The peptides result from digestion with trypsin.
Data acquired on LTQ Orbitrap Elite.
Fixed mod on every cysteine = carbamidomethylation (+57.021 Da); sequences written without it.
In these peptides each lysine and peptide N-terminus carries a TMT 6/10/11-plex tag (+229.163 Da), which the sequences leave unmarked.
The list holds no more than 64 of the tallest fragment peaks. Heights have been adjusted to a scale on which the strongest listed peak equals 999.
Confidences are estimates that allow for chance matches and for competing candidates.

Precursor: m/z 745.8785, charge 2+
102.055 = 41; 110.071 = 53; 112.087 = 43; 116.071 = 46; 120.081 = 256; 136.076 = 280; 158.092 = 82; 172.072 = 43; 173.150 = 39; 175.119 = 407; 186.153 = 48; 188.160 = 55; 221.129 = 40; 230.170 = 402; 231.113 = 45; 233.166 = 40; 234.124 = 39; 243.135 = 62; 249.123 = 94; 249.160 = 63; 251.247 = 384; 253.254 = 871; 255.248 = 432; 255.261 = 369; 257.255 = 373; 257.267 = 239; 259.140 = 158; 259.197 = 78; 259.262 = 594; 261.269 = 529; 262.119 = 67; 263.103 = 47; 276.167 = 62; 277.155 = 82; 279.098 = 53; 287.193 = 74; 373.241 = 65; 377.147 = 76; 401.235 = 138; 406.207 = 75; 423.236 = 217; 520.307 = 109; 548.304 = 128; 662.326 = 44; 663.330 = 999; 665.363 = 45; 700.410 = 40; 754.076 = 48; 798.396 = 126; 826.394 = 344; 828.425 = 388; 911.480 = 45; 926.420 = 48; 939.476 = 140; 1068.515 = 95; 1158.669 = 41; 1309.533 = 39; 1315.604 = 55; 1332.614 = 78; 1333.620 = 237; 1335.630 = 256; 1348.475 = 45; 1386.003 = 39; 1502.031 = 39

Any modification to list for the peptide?
None.

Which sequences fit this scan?
GNFDYLEFTR
Estimated confidence: confident
Not ruled out: -

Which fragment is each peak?
immonium E at 102.055, immonium R-17 at 112.087, immonium F at 120.081, immonium Y at 136.076, y1-17 at 158.092, y1 at 175.119, cleaved tag at 230.170, y2-17 at 259.140, a1 at 259.197, y2 at 276.167, b1 at 287.193, a2 at 373.241, int. NFD at 377.147, b2 at 401.235, y3-17 at 406.207, y3 at 423.236, a3 at 520.307, b3 at 548.304, b4 at 663.330, y5 at 665.363, a5 at 798.396, b5 at 826.394, y6 at 828.425, a6 at 911.480, y7-17 at 926.420, b6 at 939.476, b7 at 1068.515

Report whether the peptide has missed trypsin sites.
None present.

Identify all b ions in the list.
b1, b2, b3, b4, b5, b6 and b7.